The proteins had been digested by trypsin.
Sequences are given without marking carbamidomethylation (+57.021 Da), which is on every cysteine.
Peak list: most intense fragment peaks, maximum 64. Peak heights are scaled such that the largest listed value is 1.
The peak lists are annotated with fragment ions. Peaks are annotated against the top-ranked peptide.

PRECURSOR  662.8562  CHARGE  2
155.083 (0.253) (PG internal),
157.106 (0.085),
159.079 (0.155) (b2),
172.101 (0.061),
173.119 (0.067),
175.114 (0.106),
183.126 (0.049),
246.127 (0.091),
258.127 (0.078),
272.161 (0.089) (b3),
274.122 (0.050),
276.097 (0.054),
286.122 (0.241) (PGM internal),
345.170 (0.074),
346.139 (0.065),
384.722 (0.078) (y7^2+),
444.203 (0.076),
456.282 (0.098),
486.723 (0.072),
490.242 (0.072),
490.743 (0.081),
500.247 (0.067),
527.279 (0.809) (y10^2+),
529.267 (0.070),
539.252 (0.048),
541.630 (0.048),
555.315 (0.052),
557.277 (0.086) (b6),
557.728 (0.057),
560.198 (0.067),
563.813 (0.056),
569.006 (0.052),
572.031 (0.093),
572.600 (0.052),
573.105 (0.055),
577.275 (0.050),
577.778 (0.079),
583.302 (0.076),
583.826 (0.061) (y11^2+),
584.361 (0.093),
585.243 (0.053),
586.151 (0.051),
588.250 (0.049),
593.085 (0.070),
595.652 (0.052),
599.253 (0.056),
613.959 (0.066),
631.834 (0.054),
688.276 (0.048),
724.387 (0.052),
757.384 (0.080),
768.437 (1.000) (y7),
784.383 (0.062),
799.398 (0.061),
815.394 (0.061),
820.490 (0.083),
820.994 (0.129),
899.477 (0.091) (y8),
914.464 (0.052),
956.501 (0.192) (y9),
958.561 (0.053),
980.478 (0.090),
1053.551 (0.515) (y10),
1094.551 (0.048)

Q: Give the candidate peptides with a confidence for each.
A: SALPGMPSQPLAR (0.99)